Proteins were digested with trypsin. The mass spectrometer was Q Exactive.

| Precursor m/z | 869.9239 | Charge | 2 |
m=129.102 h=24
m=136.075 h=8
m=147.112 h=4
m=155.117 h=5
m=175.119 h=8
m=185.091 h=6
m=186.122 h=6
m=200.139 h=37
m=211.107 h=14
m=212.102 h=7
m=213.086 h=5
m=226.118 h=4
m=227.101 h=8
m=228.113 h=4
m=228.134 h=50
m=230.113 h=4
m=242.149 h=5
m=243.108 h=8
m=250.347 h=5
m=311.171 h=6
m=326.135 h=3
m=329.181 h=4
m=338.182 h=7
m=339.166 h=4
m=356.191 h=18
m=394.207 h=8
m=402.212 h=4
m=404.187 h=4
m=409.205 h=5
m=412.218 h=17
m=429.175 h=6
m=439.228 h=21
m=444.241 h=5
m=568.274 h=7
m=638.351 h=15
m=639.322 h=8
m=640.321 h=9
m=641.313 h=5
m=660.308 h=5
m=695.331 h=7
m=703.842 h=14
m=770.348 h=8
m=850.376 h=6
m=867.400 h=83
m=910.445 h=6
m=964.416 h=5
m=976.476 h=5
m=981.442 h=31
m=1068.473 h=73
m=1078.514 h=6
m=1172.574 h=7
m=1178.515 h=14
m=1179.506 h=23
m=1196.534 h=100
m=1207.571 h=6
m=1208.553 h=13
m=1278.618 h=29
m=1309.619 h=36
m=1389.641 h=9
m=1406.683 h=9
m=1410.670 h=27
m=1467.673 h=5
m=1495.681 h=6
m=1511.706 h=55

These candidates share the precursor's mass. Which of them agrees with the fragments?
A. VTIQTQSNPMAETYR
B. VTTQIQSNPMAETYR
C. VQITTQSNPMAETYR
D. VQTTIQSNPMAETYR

D, peptide VQTTIQSNPMAETYR. In terms of matched b and y ions, the counts are 10 for A, 11 for B, 12 for C and 14 for D.

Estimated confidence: almost certain, 99%
Assignments: 136.075 is immonium Y, 175.119 is y1, 200.139 is a2, 211.107 is b2-17, 212.102 is int(NP), 228.134 is b2, 230.113 is int(QT), 242.149 is int(IQ), 311.171 is b3-18, 329.181 is b3, 338.182 is y2, 412.218 is b4-18, 439.228 is y3, 444.241 is int(QTTI), 568.274 is y4, 770.348 is y6, 850.376 is y7-17, 867.400 is y7, 964.416 is y8-17, 981.442 is y8, 1068.473 is y9, 1178.515 is y10-18, 1179.506 is y10-17, 1196.534 is y10, 1309.619 is y11, 1410.670 is y12, 1511.706 is y13